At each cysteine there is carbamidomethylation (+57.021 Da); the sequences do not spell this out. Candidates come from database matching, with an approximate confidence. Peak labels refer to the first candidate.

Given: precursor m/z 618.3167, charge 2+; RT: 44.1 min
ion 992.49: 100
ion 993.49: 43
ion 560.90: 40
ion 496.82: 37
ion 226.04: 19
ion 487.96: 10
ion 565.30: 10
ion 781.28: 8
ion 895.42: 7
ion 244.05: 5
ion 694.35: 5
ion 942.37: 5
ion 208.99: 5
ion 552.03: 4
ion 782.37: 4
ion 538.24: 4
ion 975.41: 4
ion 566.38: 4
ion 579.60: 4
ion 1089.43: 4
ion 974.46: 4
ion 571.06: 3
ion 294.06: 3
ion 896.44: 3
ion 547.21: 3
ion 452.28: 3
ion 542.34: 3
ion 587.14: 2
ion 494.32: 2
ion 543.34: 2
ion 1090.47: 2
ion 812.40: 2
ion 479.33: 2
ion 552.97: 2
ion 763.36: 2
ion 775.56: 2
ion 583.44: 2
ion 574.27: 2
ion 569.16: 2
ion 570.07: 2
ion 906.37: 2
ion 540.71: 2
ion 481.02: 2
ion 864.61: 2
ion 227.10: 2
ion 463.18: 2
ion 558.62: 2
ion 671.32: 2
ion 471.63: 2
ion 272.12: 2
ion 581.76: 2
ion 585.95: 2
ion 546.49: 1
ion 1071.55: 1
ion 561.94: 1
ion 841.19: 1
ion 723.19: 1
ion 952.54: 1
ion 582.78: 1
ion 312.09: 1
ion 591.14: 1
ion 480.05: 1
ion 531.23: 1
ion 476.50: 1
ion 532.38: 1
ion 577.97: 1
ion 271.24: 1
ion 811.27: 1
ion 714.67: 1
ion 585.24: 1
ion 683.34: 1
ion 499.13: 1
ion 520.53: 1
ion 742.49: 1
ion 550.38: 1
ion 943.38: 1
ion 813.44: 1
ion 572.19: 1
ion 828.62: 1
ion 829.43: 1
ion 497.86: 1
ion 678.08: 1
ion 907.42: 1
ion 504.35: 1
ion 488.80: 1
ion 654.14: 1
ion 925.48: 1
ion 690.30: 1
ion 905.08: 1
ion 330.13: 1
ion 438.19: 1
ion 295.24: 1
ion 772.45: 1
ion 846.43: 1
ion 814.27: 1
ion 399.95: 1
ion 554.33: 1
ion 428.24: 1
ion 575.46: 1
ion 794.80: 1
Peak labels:
294.06  y2
494.32  y4
565.30  y5
694.35  y6
781.28  y7
895.42  y8
992.49  y9
496.82  y9^2+
560.90  y10^2+
244.05  b2
942.37  b9
1089.43  b10
547.21  y5-H2O
763.36  y7-H2O
974.46  y9-H2O
975.41  y9-NH3
487.96  y9-H2O^2+
226.04  b2-H2O
812.40  b8-NH3
566.38  y5 isotope
782.37  y7 isotope
813.44  b8-NH3 isotope
896.44  y8 isotope
943.38  b9 isotope
993.49  y9 isotope
1090.47  b10 isotope
Candidates:
1. DKPNSEASLFK, probability 99%
Modifications: none | Elemental formula: C54H86N14O19 | Precursor error: -0.4 ppm | Explained intensity: 73% | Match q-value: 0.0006 | Protein: AB hydrolase-1 domain-containing protein (mhp126, Q601S5) | Protein positions: 159-169 | Species: Mesomycoplasma hyopneumoniae

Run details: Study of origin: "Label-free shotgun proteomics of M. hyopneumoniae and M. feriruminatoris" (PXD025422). The study covers Mesomycoplasma hyopneumoniae 232 and Mycoplasma feriruminatoris. Recorded for this sample: strain: 232; material: cells; medium: Hayflick medium without glucose with 0.5% sodium pyruvate; time: 48 h growth. The peptides come from proteins digested with trypsin. The instrument was LTQ Orbitrap Velos, and the fragmentation method was CID. Fragments were measured at unit resolution, so match them within 0.5 m/z.